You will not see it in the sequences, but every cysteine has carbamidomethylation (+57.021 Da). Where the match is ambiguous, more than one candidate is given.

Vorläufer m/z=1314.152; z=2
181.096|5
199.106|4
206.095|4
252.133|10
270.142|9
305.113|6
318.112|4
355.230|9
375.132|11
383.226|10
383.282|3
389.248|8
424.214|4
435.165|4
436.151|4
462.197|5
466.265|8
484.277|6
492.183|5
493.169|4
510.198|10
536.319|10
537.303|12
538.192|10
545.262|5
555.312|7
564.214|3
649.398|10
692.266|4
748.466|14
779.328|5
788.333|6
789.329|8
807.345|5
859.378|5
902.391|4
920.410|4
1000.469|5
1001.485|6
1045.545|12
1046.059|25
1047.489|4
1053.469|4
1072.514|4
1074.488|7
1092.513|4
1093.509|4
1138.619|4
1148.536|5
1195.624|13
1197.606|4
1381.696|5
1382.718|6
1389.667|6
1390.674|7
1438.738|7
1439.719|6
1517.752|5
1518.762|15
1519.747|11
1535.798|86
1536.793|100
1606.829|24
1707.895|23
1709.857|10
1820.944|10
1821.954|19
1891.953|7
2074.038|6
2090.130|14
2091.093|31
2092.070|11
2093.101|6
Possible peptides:
1) GEMGYPTALTAPGWGFQDVLFNKK (99%)
Modified residues: none
Molecular formula: C122H179N29O34S
Matched intensity: 66%
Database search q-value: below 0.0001
Protein: 2-methylcitrate dehydratase (prpD, A0ABM5LYS3)
Organism: Bacillus atrophaeus
Observed mass: 2626.289 Da
What each peak is: 181.10 int. PT-18, 199.11 int. PT, 252.13 int. PTA-18, 270.14 int. PTA, 318.11 b3, 375.13 b4, 383.23 int. PTAL, 389.25 y3, 484.28 int. PTALT, 510.20 a5, 536.32 y4, 538.19 b5, 555.31 int. PTALTA, 649.40 y5, 748.47 y6, 789.33 b8-18, 807.35 b8, 902.39 b9-18, 920.41 b9, 1045.55 y19(2+), 1074.49 b11-18, 1092.51 b11, 1093.51 b11 isotope, 1138.62 y9, 1195.62 y10, 1381.70 y11, 1438.74 y12, 1517.75 y13-18, 1518.76 y13-17, 1535.80 y13, 1536.79 y13 isotope, 1606.83 y14, 1707.90 y15, 1820.94 y16, 1821.95 y16 isotope, 2090.13 y19

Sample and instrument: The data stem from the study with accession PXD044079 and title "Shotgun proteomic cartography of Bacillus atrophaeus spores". Material from Bacillus atrophaeus ATCC 9372 was analysed. Recorded for this sample: strain: ATCC 9372; material: spores; extract: SDS-PAGE single band, trypsin digest. Proteolysis was carried out with trypsin. For these measurements the instrument was Q Exactive HF.